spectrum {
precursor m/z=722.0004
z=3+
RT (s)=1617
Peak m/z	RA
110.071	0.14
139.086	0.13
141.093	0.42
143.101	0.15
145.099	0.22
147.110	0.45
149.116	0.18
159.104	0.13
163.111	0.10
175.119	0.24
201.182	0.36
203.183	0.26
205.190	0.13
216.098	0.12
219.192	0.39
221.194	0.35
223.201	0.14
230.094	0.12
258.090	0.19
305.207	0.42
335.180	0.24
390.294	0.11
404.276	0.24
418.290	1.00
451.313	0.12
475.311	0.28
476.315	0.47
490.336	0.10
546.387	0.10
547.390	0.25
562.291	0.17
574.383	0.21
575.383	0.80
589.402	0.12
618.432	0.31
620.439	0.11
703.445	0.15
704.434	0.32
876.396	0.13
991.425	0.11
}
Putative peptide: (+304.21)-PC(+57.02)PC(+57.02)PGTVDSGHSFADR - likely, 75%
Measured neutral mass: 2162.979 Da
Identified fragments:
y1: 175.119
b2: 562.291
imm H: 110.071
y8: 876.396
y9: 991.425

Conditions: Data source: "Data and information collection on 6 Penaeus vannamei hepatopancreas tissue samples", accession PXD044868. Sample species: Penaeus vannamei. The sample: material: hepatopancreas; treatment: white spot syndrome virus infection; time: 12 h post infection. Digested with trypsin. Instrument: Q Exactive HF.